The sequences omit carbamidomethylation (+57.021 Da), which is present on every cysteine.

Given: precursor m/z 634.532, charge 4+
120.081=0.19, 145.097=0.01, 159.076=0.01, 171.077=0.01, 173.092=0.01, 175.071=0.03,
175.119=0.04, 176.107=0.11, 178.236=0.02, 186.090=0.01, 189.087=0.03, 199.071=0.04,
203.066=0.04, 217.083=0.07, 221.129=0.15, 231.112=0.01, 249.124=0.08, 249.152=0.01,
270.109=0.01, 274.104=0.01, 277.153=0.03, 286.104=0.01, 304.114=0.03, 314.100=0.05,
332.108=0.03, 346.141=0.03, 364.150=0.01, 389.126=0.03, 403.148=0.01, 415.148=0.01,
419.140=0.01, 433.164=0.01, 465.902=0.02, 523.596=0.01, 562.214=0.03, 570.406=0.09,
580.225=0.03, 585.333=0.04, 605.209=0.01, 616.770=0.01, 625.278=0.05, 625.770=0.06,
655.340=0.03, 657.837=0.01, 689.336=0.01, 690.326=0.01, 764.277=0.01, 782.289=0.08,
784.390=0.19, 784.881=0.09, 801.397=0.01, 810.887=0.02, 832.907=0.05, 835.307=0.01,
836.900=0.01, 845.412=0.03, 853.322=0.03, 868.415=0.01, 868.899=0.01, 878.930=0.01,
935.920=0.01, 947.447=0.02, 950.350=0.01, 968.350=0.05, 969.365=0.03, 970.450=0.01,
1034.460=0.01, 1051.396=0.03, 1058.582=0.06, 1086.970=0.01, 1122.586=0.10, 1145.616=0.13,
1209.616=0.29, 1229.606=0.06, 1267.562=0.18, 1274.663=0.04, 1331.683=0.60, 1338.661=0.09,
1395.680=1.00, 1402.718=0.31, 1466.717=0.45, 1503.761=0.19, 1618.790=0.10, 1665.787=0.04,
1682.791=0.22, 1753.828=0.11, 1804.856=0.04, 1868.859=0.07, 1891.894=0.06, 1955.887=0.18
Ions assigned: 120.081 (imm F); 145.097 (int TA-CO); 173.092 (int TA); 175.071 (int DS-CO); 175.119 (y1); 189.087 (int TD-CO); 199.071 (int TD-H2O); 203.066 (int DS); 217.083 (int TD); 221.129 (a2); 231.112 (b2-H2O); 249.124 (b2); 274.104 (int SDA); 286.104 (int TDS-H2O); 304.114 (int TDS); 314.100 (int DSE-H2O); 332.108 (int DSE); 346.141 (b3-H2O); 364.150 (b3); 403.148 (int ESDA); 419.140 (int DSES); 465.902 (y12(3+)); 562.214 (b5-H2O); 580.225 (b5); 585.333 (y5); 689.336 (y12-H2O(2+)); 764.277 (b7-H2O); 782.289 (b7); 784.390 (y14(2+)); 835.307 (b8-H2O); 853.322 (b8); 868.415 (y16-H2O(2+)); 868.899 (y16-NH3(2+)); 968.350 (b9); 1034.460 (y19-NH3(2+)); 1058.582 (y9-CH4SO); 1122.586 (y9); 1145.616 (y10-CH4SO); 1209.616 (y10); 1274.663 (y11-CH4SO); 1331.683 (y12-CH4SO); 1338.661 (y11); 1395.680 (y12); 1402.718 (y13-CH4SO); 1466.717 (y13); 1503.761 (y14-CH4SO); 1618.790 (y15-CH4SO); 1682.791 (y15); 1753.828 (y16); 1804.856 (y17-CH4SO); 1868.859 (y17); 1891.894 (y18-CH4SO); 1955.887 (y18)
Proposed sequence: FTDSESDADTAGESPM(ox)HRPELAR
Assignment confidence: secure
Modifications: oxidation on M16
Share of listed intensity explained: 82%
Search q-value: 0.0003
From protein: Reticulon-like protein (LOC113497813, A0A7E5VYE6)
Protein positions: 91-113
Organism: Trichoplusia ni
Measured neutral mass: 2534.099 Da

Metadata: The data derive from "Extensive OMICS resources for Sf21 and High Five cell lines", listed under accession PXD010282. The study covers Spodoptera frugiperda and Trichoplusia ni. Conditions of this sample: strain: High Five; material: cells; extract: tryptic peptides, high pH reversed-phase prefractionated; method: MaxQuant Andromeda peak list, HCD FTMS. Enzymatic digestion was performed using trypsin. The peak lists were processed by MaxQuant, which moves fragments of known charge to their 1+ m/z.